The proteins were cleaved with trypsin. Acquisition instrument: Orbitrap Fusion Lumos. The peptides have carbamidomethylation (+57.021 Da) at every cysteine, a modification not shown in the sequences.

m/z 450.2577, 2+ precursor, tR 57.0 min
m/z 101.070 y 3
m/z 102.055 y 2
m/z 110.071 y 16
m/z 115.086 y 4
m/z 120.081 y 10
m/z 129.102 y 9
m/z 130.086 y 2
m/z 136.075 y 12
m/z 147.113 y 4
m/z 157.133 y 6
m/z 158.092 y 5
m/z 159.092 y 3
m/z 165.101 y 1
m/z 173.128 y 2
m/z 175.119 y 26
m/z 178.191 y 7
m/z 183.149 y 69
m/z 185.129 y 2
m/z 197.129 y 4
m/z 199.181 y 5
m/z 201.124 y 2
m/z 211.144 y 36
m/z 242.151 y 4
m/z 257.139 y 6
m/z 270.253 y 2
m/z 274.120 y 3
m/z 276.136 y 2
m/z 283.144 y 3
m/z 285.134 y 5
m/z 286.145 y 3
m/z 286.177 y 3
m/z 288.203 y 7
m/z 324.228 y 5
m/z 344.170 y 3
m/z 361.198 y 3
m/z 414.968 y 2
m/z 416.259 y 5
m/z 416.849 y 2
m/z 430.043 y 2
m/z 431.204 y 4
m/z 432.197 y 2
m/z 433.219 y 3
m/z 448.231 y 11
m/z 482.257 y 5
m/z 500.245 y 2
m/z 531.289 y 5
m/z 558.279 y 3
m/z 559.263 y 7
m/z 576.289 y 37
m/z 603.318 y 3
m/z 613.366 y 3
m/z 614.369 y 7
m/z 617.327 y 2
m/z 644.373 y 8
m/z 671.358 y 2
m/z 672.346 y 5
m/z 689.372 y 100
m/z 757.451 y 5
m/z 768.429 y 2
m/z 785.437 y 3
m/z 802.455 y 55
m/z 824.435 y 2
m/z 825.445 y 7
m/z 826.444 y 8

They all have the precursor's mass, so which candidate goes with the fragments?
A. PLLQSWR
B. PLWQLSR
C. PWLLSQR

Pick A, PLLQSWR. Matched b and y ion counts: 8 for A, 4 for B and 2 for C.

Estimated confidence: 0.99
Peak identities:
- y5, 689.372
- a2, 183.149
- y6, 802.455
- y4, 576.289
- b2, 211.144
- y1, 175.119
- y3, 448.231
- y4-NH3, 559.263
- b3, 324.228
- y1-NH3, 158.092
- y5-NH3, 672.346
- internal LQ, 242.151
- y3-NH3, 431.204
- y2, 361.198
- y2-NH3, 344.170
- internal SW, 274.120
- y4-H2O, 558.279
- Q immonium, 101.070
- y6-NH3, 785.437
- W immonium, 159.092
- y5-H2O, 671.358